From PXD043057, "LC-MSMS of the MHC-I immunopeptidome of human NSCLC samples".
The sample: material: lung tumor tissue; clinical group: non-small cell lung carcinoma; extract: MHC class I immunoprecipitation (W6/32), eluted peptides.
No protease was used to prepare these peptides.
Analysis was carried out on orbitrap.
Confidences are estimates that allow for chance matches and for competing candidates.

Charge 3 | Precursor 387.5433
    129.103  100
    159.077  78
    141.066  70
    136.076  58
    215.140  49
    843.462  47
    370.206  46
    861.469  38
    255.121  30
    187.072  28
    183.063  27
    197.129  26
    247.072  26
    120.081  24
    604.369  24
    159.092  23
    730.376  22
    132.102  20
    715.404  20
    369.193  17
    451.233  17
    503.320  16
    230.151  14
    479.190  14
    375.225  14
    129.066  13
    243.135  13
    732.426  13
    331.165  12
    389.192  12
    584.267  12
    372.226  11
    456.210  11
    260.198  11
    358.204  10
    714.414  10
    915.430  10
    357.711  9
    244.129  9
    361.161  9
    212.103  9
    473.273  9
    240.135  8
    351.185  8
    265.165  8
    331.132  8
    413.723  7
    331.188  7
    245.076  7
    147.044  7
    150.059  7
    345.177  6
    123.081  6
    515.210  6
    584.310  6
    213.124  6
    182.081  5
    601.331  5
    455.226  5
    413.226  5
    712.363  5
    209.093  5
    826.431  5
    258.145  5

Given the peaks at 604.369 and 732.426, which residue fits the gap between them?
The step is 128.057; glutamine (Q) has residue mass 128.059 and matches it.

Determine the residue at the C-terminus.
Residue: leucine or isoleucine (L/I).

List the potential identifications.
* GELEQTKDKL: 99%

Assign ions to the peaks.
132.102,y1
159.077,a2
187.072,b2
260.198,y2
345.177,int. TKD
357.711,y6-H2O^2
358.204,y6-NH3^2
372.226,int. KDK
375.225,y3
473.273,int. TKDK
503.320,y4
604.369,y5
714.414,y6-H2O
715.404,y6-NH3
732.426,y6
843.462,y7-H2O
861.469,y7

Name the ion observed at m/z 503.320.
m/z 503.320 = y4; the last 4 residues (KDKL), charge 1+.

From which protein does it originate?
Pre-mRNA-splicing regulator WTAP (WTAP, Q15007), residues 126 to 135.

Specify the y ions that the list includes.
y1, y2, y3, y4, y5, y6 and y7.